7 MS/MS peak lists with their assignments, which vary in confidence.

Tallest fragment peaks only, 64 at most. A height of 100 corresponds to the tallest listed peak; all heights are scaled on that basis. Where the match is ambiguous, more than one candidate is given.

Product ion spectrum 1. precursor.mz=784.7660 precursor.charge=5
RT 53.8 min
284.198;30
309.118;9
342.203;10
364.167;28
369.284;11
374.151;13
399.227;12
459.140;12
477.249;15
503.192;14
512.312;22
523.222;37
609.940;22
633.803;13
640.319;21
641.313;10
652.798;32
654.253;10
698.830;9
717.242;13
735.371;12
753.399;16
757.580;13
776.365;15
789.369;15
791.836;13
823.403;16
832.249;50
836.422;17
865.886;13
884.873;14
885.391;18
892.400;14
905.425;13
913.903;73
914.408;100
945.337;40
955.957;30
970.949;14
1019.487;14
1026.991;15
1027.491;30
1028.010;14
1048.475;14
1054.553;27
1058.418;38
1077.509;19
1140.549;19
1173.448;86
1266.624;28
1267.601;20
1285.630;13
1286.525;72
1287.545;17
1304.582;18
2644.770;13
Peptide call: NMQEPIALHEMDTSNGVLLPFYDPDTSIIYLC(cam)GK and a potassium ion in place of a proton (+37.956 Da), position not fixed by the fragments (prob. 40%); or something unlisted (prob. 60%)
Measured neutral mass: 3918.794 Da
Peak assignments:
| m/z | ion |
|---|---|
| 364.167 | y3 |
| 477.249 | y4 |
| 640.319 | y5 |
| 753.399 | y6 |
| 1054.553 | y9 |
| 1304.582 | y11 |
| 652.798 | y11++ |
| 791.836 | y13++ |
| 913.903 | y15++ |
| 1026.991 | y17++ |
| 374.151 | b3 |
| 503.192 | b4 |
| 884.873 | b16++ |
| 1287.545 | y11-NH3 |
| 523.222 | internal PFYD |
| 914.408 | y15++ M+1 |
| 1027.491 | y17++ M+1 |

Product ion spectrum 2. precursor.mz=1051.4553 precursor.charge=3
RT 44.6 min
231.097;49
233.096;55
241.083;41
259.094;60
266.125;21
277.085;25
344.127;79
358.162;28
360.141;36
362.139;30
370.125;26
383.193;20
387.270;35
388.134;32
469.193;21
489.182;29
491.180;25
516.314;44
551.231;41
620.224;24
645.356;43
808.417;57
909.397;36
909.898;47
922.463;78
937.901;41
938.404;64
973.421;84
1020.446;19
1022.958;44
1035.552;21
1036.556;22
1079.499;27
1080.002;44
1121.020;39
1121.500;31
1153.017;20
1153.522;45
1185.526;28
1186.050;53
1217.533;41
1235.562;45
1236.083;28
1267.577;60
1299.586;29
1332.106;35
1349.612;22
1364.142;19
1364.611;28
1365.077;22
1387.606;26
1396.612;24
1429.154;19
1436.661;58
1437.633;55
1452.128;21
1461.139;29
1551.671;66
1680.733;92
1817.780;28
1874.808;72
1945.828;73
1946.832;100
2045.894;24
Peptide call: MTEEEVEM(ox)LVAGHEDSN(-nh3)GC(cam)INYEELVR (prob. 50%); or something unlisted (prob. 50%)
Measured neutral mass: 3151.344 Da
Peak assignments:
| m/z | ion |
|---|---|
| 387.270 | y3 |
| 516.314 | y4 |
| 645.356 | y5 |
| 808.417 | y6 |
| 922.463 | y7 |
| 1035.552 | y8 |
| 1349.612 | y11 |
| 1436.661 | y12 |
| 1551.671 | y13 |
| 1680.733 | y14 |
| 1817.780 | y15 |
| 909.397 | y15++ |
| 1874.808 | y16 |
| 937.901 | y16++ |
| 1945.828 | y17 |
| 973.421 | y17++ |
| 1022.958 | y18++ |
| 1079.499 | y19++ |
| 1153.017 | y20++ |
| 1217.533 | y21++ |
| 233.096 | b2 |
| 362.139 | b3 |
| 491.180 | b4 |
| 620.224 | b5 |
| 1235.562 | y10-NH3 |
| 1121.020 | y20-CH4SO++ |
| 1387.606 | y24-NH3++ |
| 1452.128 | y25-NH3++ |
| 344.127 | b3-H2O |
| 231.097 | internal TE |
| 241.083 | internal EE-H2O |
| 259.094 | internal EE |
| 266.125 | internal AGH |
| 277.085 | internal EM(ox) |
| 358.162 | internal EEV |
| 360.141 | internal TEE |
| 370.125 | internal EEE-H2O |
| 388.134 | internal EEE |
| 489.182 | internal TEEE |
| 551.231 | internal C(cam)INY |
| 909.898 | y15++ M+1 |
| 938.404 | y16++ M+1 |
| 1036.556 | y8 M+1 |
| 1080.002 | y19++ M+1 |
| 1153.522 | y20++ M+1 |
| 1946.832 | y17 M+1 |

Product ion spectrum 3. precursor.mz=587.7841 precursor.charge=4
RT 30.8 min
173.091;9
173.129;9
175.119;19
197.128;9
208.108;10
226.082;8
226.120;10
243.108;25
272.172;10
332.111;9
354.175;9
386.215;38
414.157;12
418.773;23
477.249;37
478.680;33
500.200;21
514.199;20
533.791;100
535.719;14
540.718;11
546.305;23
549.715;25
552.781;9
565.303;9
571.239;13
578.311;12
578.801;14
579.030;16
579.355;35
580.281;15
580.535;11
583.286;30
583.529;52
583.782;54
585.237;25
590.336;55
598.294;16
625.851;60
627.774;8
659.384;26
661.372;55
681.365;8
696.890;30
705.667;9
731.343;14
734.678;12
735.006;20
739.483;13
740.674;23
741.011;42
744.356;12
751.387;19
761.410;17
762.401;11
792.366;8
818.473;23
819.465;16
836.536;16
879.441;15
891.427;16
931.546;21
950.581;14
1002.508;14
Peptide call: KSESEVEEAAAIIAQRPDNPR with a calcium ion in place of two protons (+37.947 Da) (unlocalised) (prob. 90%)
Protein: Drebrin (DBN1, Q16643) | Measured neutral mass: 2347.107 Da
Peak assignments:
| m/z | ion |
|---|---|
| 175.119 | y1 |
| 272.172 | y2 |
| 386.215 | y3 |
| 598.294 | y5 |
| 477.249 | y8++ |
| 533.791 | y9++ |
| 590.336 | y10++ |
| 625.851 | y11++ |
| 661.372 | y12++ |
| 696.890 | y13++ |
| 761.410 | y14++ |
| 740.674 | y20+++ |
| 173.091 | b3++ |
| 414.157 | b7++ |
| 478.680 | b8++ |
| 514.199 | b9++ |
| 549.715 | b10++ |
| 585.237 | b11++ |
| 580.281 | y5-H2O |
| 540.718 | b10-H2O++ |
| 583.286 | precursor-H2O++++ |
| 583.529 | precursor-NH3++++ |
| 583.782 | precursor-NH3++++ M+1 |
| 741.011 | y20+++ M+1 |

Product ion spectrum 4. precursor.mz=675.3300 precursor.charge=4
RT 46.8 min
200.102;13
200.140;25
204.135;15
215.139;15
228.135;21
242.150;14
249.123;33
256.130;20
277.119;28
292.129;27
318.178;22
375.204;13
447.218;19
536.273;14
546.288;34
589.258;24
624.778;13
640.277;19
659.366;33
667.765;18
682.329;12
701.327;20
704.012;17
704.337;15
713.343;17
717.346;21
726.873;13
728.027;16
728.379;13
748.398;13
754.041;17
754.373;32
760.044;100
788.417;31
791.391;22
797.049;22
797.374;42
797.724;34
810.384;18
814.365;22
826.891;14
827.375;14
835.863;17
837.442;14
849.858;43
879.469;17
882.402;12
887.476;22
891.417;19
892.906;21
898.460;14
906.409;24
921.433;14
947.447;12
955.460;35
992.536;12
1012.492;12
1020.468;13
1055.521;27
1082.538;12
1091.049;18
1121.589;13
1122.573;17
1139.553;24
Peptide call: SGFEPASLKEEVGEEAIVELVENGK, carrying a potassium ion in place of a proton (+37.956 Da) at an undetermined site (prob. 90%)
Protein: Myosin-9 (MYH9, P35579) | Measured neutral mass: 2697.291 Da
Peak assignments:
| m/z | ion |
|---|---|
| 204.135 | y2 |
| 318.178 | y3 |
| 447.218 | y4 |
| 546.288 | y5 |
| 659.366 | y6 |
| 788.417 | y7 |
| 887.476 | y8 |
| 826.891 | y15++ |
| 891.417 | y16++ |
| 955.460 | y17++ |
| 1055.521 | y19++ |
| 704.012 | y19+++ |
| 1091.049 | y20++ |
| 1139.553 | y21++ |
| 760.044 | y21+++ |
| 292.129 | b3 |
| 589.258 | b6 |
| 849.858 | b16++ |
| 906.409 | b17++ |
| 1020.468 | b19++ |
| 882.402 | y16-H2O++ |
| 1082.538 | y20-NH3++ |
| 947.447 | b18-NH3++ |
| 249.123 | internal FE-CO |
| 256.130 | internal PAS |
| 277.119 | internal FE |

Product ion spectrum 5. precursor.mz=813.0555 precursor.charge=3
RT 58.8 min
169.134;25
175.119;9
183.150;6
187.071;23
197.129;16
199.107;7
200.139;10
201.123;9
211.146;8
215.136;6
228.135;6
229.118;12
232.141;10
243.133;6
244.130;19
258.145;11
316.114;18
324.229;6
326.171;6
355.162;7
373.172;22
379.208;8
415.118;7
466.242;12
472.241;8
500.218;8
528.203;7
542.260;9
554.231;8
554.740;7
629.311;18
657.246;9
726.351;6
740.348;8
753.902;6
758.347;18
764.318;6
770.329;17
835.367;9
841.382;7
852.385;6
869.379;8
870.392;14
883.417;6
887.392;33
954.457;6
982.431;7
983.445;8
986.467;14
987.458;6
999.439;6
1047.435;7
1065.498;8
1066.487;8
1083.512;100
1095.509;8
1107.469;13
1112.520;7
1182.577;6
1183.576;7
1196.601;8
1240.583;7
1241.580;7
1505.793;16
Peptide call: SGVEVLFNELEIPVEEYSFGR + an aluminium ion in place of three protons (+23.958 Da) (site open) (prob. 90%)
Protein: Unconventional myosin-Ib (MYO1B, O43795) | Measured neutral mass: 2436.145 Da
Peak assignments:
| m/z | ion |
|---|---|
| 175.119 | y1 |
| 232.141 | y2 |
| 379.208 | y3 |
| 466.242 | y4 |
| 629.311 | y5 |
| 758.347 | y6 |
| 887.392 | y7 |
| 986.467 | y8 |
| 1083.512 | y9 |
| 542.260 | y9++ |
| 1196.601 | y10 |
| 244.130 | b3 |
| 373.172 | b4 |
| 472.241 | b5 |
| 999.439 | b9 |
| 1112.520 | b10 |
| 869.379 | y7-H2O |
| 1065.498 | y9-H2O |
| 1066.487 | y9-NH3 |
| 355.162 | b4-H2O |
| 169.134 | internal PV-CO |
| 183.150 | internal IP-CO |
| 197.129 | internal PV |
| 201.123 | internal VE-CO |
| 211.146 | internal IP |
| 229.118 | internal VE |
| 243.133 | internal LE |
| 326.171 | internal PVE |
| 415.118 | internal FNE(al) |
| 528.203 | internal LFNE(al) |

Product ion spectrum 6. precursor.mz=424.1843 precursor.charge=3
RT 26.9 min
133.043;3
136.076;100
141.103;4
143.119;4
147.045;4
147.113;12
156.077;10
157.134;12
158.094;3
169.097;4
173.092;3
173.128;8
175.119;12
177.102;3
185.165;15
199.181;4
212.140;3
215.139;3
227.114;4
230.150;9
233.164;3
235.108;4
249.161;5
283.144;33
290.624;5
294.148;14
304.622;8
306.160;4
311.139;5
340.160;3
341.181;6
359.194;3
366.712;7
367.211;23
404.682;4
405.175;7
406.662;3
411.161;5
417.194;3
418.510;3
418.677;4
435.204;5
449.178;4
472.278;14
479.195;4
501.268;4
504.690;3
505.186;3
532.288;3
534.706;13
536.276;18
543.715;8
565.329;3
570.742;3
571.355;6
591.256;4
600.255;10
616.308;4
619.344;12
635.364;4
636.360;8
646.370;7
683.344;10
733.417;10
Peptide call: ALEQQVEEMR with a calcium ion in place of two protons (+37.947 Da) (unlocalised) (prob. 90%)
Protein: Myosin-10 (MYH10, P35580) | Measured neutral mass: 1269.531 Da
Peak assignments:
| m/z | ion |
|---|---|
| 175.119 | y1 |
| 306.160 | y2 |
| 435.204 | y3 |
| 479.195 | y7++ |
| 543.715 | y8++ |
| 600.255 | y9++ |
| 158.094 | y1-NH3 |
| 417.194 | y3-H2O |
| 534.706 | y8-H2O++ |
| 591.256 | y9-H2O++ |
| 157.134 | a2 |
| 418.510 | precursor-NH3+++ |

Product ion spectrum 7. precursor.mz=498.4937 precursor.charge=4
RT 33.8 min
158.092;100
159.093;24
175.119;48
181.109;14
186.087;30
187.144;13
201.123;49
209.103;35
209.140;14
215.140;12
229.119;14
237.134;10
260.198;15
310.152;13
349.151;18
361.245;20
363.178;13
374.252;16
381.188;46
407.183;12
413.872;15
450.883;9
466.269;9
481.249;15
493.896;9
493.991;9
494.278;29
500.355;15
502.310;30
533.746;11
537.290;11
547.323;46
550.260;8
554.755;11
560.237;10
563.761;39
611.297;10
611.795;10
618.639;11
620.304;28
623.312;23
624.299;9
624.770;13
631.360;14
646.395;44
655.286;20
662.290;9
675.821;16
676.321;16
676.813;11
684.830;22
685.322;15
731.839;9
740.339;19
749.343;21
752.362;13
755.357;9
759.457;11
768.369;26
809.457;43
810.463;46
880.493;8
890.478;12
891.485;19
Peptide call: HATALEELSEQLEQAKR with a calcium ion in place of two protons (+37.947 Da) (unlocalised) (prob. 90%)
Protein: Myosin-10 (MYH10, P35580) | Measured neutral mass: 1989.946 Da
Peak assignments:
| m/z | ion |
|---|---|
| 175.119 | y1 |
| 374.252 | y3 |
| 502.310 | y4 |
| 631.360 | y5 |
| 563.761 | y9++ |
| 620.304 | y10++ |
| 413.872 | y10+++ |
| 684.830 | y11++ |
| 749.343 | y12++ |
| 618.639 | y16+++ |
| 209.103 | b2 |
| 310.152 | b3 |
| 381.188 | b4 |
| 494.278 | b5 |
| 623.312 | b6 |
| 752.362 | b7 |
| 560.237 | b10++ |
| 158.092 | y1-NH3 |
| 554.755 | y9-H2O++ |
| 611.297 | y10-H2O++ |
| 611.795 | y10-NH3++ |
| 675.821 | y11-H2O++ |
| 676.321 | y11-NH3++ |
| 740.339 | y12-H2O++ |
| 363.178 | b4-H2O |
| 181.109 | a2 |
| 493.991 | precursor-H2O++++ |
| 201.123 | internal LS |

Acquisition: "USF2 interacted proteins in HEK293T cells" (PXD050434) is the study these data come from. The specimen is from Homo sapiens. The protein sample was treated with trypsin for digestion. Instrument and fragmentation method: Orbitrap Exploris 240, HCD.